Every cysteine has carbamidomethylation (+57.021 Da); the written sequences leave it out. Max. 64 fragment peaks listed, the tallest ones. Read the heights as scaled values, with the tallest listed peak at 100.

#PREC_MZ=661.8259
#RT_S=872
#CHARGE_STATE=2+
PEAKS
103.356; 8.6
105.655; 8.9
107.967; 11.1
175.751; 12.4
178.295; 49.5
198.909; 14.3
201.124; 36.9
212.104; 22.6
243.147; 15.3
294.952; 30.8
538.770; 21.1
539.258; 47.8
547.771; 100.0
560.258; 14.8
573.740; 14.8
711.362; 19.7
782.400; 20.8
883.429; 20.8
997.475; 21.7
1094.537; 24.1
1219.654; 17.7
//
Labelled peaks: y(6) 782.400; y(8) +NT 997.475; y(9) +P 1094.537; y(9)++ 547.771; b(8) 883.429; y(9)-H2O++ 538.770; y(9)-NH3++ 539.258; a(2) 201.124; internal PN 212.104
Proposed sequence: DLPNTDNIHQR
Probability: 90%
Runners-up: none
Monoisotopic mass: 1321.6375 Da
Mass error: -0.2 ppm
Bond coverage: 4 of 10
Order not shown by the fragments: D1-L2, N4-T5, D6-I8, H9-R11

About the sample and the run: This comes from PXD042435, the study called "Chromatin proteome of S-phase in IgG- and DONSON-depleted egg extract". This sample is of Xenopus laevis origin. Conditions of this sample: material: egg extract replicating chromatin; fraction: band 03. Digested with trypsin. Instrument of acquisition: Orbitrap Fusion Lumos.